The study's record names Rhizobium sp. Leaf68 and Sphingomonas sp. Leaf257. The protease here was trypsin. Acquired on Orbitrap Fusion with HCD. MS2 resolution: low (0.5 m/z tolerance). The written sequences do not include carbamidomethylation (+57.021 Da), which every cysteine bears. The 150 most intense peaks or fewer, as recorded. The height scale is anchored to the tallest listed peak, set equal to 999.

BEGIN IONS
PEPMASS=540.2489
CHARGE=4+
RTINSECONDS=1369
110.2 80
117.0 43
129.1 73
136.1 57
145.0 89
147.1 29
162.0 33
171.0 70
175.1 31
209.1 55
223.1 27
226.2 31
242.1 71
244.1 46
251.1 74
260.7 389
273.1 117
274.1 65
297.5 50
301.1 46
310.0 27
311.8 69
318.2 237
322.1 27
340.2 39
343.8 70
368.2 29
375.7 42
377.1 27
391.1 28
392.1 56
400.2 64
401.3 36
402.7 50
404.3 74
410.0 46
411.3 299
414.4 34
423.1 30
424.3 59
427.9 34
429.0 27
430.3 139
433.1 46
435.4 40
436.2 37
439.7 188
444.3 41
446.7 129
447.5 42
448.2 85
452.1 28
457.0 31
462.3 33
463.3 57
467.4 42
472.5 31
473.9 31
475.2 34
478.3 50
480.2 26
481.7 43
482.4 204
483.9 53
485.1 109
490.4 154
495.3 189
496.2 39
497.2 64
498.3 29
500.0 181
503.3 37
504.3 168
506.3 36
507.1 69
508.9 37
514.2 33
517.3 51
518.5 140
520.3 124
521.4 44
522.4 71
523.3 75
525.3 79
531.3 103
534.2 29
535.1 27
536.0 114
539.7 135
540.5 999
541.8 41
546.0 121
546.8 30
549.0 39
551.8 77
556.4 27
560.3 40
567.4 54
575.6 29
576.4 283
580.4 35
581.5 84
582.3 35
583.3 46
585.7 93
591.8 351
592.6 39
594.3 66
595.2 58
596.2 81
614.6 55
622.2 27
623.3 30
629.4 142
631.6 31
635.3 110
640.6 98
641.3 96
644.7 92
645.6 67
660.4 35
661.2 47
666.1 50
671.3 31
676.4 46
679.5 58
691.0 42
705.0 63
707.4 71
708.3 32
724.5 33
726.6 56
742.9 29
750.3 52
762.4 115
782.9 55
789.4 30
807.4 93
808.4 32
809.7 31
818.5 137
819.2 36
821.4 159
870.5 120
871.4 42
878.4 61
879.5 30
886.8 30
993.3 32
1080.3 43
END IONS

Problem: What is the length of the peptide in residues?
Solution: A total of 20 residues.

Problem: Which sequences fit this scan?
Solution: SGQLHALYHASDAGDDGCRK
Reliability: almost certain, 99%

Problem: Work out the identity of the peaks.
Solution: imm(H) at 110.2; imm(Y) at 136.1; b2 at 145.0; y1 at 147.1; y4 2+ at 260.7; b3 at 273.1; y5 2+ at 318.2; b4-H2O at 368.2; y12 3+ at 430.3; y8 2+ at 439.7; y3 at 463.3; a5 or b9-H2O 2+ at 495.3; b9 2+ at 504.3; y4 at 520.3; y4 isotope at 521.4; b5 at 523.3; y15 3+ at 546.0; y11 2+ at 576.4; b11 2+ at 583.3; y16 3+ at 591.8; b6 at 594.3; y17 3+ at 629.4; y5 at 635.3; b13 2+ at 676.4; b14 2+ at 705.0; b7 at 707.4; b7 isotope at 708.3; y13 2+ at 726.6; y6 at 750.3; b15 2+ at 762.4; y14 2+ at 782.9; y7-H2O at 789.4; y7 at 807.4; y7 isotope at 808.4; y15 2+ at 818.5; b8 at 870.5; b8 isotope at 871.4; y8 at 878.4; y8 isotope at 879.5; y16 2+ at 886.8; y9 at 993.3; y10 at 1080.3